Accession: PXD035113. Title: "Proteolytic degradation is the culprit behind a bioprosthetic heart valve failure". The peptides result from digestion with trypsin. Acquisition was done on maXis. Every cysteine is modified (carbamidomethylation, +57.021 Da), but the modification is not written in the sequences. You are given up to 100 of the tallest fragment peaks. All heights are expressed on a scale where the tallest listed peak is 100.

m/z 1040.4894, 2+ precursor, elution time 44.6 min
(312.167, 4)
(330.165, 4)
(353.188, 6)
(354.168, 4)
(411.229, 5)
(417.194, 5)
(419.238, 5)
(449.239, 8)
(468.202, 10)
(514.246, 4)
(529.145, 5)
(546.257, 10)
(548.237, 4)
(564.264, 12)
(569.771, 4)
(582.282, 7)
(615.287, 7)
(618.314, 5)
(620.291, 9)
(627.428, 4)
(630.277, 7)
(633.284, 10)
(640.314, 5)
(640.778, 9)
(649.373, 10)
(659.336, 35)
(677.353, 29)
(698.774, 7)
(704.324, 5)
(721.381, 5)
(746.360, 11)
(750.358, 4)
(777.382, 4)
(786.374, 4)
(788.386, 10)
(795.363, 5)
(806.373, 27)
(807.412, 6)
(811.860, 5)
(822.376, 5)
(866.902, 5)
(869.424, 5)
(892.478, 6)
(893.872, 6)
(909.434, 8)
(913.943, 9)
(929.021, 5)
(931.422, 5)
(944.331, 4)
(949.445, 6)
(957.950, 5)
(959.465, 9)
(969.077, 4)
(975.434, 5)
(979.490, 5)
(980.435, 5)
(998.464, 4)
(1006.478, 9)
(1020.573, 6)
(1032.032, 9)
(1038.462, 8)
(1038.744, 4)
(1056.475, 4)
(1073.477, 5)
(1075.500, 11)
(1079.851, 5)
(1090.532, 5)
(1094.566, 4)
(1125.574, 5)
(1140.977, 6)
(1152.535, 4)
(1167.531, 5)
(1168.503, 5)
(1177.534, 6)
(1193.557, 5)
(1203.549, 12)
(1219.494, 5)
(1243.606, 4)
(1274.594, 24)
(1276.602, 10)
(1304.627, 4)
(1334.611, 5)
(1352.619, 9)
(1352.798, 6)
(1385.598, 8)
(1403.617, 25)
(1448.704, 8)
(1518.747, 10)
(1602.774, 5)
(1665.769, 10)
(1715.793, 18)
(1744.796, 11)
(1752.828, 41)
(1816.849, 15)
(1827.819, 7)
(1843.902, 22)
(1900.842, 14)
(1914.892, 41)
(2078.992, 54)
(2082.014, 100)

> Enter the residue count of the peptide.
18 residues.

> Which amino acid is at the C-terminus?
It is phenylalanine (F).

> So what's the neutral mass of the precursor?
Applying (m/z − 1.00728) × 2 yields 2078.964 Da.

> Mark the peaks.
{"int. TDL": 330.165, "b4": 449.239, "int. HCVA": 468.202, "b5-H2O": 546.257, "b5": 564.264, "y5": 633.284, "b6-H2O": 659.336, "b6": 677.353, "y6": 746.360, "y13-NH3 2+": 750.358, "b7-H2O": 788.386, "y15 2+": 866.902, "y16-H2O 2+": 931.422, "b17-NH3 2+": 949.445, "b17 2+": 957.950, "b9": 1006.478, "y9-H2O": 1056.475, "y10": 1203.549, "y11": 1274.594, "b12": 1334.611, "y12-H2O": 1385.598, "y12": 1403.617, "b15": 1744.796, "b17": 1914.892}

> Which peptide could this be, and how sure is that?
SLFTDLEAENDVLHCVAF
Confidence: 0.99

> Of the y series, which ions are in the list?
y5, y6, y10, y11, y12 and y15.

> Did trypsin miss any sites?
No.

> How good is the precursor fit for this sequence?
Theoretical m/z 1040.4882; mass error +1.1 ppm.